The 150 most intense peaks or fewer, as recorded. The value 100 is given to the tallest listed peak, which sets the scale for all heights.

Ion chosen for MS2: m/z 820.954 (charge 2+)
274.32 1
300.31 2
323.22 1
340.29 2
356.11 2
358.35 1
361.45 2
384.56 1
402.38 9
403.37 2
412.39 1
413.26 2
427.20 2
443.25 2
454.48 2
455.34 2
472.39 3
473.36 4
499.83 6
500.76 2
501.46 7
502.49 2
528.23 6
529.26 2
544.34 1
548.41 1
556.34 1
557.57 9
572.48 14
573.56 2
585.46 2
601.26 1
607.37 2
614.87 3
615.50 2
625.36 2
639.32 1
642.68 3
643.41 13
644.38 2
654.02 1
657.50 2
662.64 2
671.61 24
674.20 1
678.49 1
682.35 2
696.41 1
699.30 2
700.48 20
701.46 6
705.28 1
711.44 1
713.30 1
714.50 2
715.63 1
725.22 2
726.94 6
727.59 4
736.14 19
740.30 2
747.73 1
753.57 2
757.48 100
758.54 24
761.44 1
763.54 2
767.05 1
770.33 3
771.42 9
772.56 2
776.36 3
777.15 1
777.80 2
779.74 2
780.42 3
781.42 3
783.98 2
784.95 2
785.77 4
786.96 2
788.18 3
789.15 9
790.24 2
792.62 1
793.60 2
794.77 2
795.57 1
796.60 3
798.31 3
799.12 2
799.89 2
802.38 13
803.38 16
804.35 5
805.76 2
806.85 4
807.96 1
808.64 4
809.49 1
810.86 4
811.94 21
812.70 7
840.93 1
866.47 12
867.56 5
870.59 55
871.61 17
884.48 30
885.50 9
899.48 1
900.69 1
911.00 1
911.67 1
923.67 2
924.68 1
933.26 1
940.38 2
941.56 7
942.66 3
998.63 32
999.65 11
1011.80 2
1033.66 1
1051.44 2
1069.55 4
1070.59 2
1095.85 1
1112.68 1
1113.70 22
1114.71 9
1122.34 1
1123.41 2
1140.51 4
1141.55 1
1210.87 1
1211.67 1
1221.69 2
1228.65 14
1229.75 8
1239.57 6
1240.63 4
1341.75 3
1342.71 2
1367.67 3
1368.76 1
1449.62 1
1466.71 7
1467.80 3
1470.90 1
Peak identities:
| m/z | ion |
|---|---|
| 402.38 | y3 |
| 501.46 | y4 |
| 572.48 | y5 |
| 700.48 | y7 |
| 757.48 | y8 |
| 870.59 | y9 |
| 998.63 | y10 |
| 1113.70 | y11 |
| 557.57 | y11^2 |
| 1228.65 | y12 |
| 614.87 | y12^2 |
| 1341.75 | y13 |
| 671.61 | y13^2 |
| 736.14 | y14^2 |
| 528.23 | b5 |
| 771.42 | b7 |
| 884.48 | b8 |
| 941.56 | b9 |
| 1069.55 | b11 |
| 1140.51 | b12 |
| 1367.67 | b14 |
| 1466.71 | b15 |
| 753.57 | b7-H2O |
| 866.47 | b8-H2O |
| 643.41 | y6 or b6 |
| 811.94 | precursor-H2O^2 |
| 403.37 | y3 M+1 |
| 502.49 | y4 M+1 |
| 529.26 | b5 M+1 |
| 573.56 | y5 M+1 |
| 701.46 | y7 M+1 |
| 758.54 | y8 M+1 |
| 772.56 | b7 M+1 |
| 871.61 | y9 M+1 |
| 885.50 | b8 M+1 |
| 942.66 | b9 M+1 |
| 999.65 | y10 M+1 |
| 1070.59 | b11 M+1 |
| 1114.71 | y11 M+1 |
| 1141.55 | b12 M+1 |
| 1229.75 | y12 M+1 |
| 1342.71 | y13 M+1 |
| 1368.76 | b14 M+1 |
| 1467.80 | b15 M+1 |
Match: AVELDDKLGGAAVQVR
Confidence: confident
PTMs: none; Monoisotopic mass: 1639.8893 Da; Intensity explained: 68%; Backbone bonds with an ion: 13 of 15; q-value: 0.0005; From protein: Villin-1 (CGI_10025594, K1RGK4); Organism: Magallana gigas; Observed mass: 1639.893 Da

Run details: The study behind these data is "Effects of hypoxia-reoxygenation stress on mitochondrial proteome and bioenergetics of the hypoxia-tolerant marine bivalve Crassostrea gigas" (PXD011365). The biological source of the sample is Magallana gigas. Recorded for this sample: material: gill mitochondria. Digestion of the proteins employed trypsin. How were the ions fragmented? By CID. MS2 resolution: low (0.5 m/z tolerance).